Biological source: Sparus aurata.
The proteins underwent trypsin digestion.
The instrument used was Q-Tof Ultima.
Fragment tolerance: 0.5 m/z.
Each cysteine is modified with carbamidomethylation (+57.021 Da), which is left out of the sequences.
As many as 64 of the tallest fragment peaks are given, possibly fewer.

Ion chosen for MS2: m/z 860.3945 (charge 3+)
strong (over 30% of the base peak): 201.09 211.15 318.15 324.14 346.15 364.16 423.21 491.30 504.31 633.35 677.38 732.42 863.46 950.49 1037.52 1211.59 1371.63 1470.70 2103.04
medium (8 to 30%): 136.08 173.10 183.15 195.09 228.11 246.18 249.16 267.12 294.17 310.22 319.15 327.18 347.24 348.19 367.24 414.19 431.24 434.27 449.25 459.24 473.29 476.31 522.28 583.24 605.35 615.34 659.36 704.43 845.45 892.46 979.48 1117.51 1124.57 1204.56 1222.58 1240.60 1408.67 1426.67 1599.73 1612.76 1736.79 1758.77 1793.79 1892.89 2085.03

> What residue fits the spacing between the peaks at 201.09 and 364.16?
Here the gap is 163.07, a match for tyrosine (Y) with its residue mass of 163.06.

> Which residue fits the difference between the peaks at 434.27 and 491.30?
Between the peaks lies a gap of 57.03, matching glycine (G), for which the residue mass is 57.02.

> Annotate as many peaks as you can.
136.08 = imm(Y), 173.10 = a2, 201.09 = b2, 228.11 = y2-H2O, 246.18 = y2, 346.15 = b3-H2O, 347.24 = y3, 364.16 = b3, 434.27 = y4, 449.25 = a4, 459.24 = b4-H2O, 473.29 = y5-H2O, 491.30 = y5, 659.36 = y6-H2O or a6, 677.38 = y6, 845.45 = y7-H2O, 863.46 = y7, 950.49 = y8, 1037.52 = y9, 1124.57 = y10, 1211.59 = y11, 1371.63 = y12, 1470.70 = y13, 1599.73 = y14, 1736.79 = y15, 1793.79 = y16, 1892.89 = y17, 2085.03 = y19-H2O, 2103.04 = y19

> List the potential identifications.
EAYLPLVGHEVCSSSSWWGSTVK
Posterior probability: 99%

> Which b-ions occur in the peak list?
b2 and b3.

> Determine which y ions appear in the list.
y2, y3, y4, y5, y6, y7, y8, y9, y10, y11, y12, y13, y14, y15, y16, y17 and y19.

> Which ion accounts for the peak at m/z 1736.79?
Ion y15 is the peak at m/z 1736.79: the last 15 residues (HEVCSSSSWWGSTVK), charge 1+.

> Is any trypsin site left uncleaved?
It has none.